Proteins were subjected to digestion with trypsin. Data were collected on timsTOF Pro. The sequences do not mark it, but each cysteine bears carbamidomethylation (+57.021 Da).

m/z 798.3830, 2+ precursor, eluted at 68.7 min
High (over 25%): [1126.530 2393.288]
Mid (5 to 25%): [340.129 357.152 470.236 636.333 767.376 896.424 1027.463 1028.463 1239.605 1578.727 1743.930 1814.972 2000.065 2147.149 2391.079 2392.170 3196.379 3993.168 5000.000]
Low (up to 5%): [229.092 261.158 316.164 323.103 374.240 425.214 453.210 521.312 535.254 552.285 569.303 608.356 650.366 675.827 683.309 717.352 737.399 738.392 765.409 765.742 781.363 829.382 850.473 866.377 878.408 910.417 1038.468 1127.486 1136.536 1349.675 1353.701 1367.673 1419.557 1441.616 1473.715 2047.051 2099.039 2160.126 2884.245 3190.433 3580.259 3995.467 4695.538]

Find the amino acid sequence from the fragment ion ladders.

The precursor at m/z 798.3830, charge 2+, has a neutral mass of 1594.751 Da.

The y series goes from the C-terminus, and its starting value is water plus a proton (19.018):
y2 261.158: +242.140 = perhaps E + L/I, or K + N (order unknown)
y3 374.240: +113.082 = L/I
y4 521.312: +147.072 = F
y5 636.333: +115.021 = D
y6 767.376: +131.043 = M
y7 896.424: +129.048 = E
y8 1027.463: +131.039 = M
y9 1126.530: +99.067 = V
y10 1239.605: +113.075 = L/I
y11 1367.673: +128.068 = Q
The last y ion falls 228.09 short of MH+, which corresponds to perhaps M + P, or N + N (order unknown)

From the N-terminus, the b series, with one proton (1.007) as its origin:
b2 229.092: +228.085 = perhaps M + P, or N + N (order unknown)
b3 357.152: +128.060 = Q
b4 470.236: +113.084 = L/I
b5 569.303: +99.067 = V
b7 829.382: +260.079 = perhaps E + M (order unknown)

What the steps support is [228.085]QLVMEMDFL[242.140]; they leave the rest open. L = Leu or Ile.

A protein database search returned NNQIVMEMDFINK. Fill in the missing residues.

228.085 = NN (calculated 228.086)
242.140 = NK (calculated 242.138)
The whole peptide comes to 1594.748 Da, against 1594.751 measured.

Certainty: 99%
Peaks accounted for: {"b(2)": 229.092, "y(2)": 261.158, "b(3)-17": 340.129, "b(3)": 357.152, "y(3)": 374.240, "b(4)-17": 453.210, "b(4)": 470.236, "y(4)": 521.312, "b(5)-17": 552.285, "b(5)": 569.303, "y(5)": 636.333, "y(11)-17^2+": 675.827, "b(6)-17": 683.309, "y(6)": 767.376, "b(7)": 829.382, "y(7)-18": 878.408, "y(7)": 896.424, "y(8)": 1027.463, "y(9)": 1126.530, "y(10)": 1239.605, "y(11)-18": 1349.675, "y(11)": 1367.673}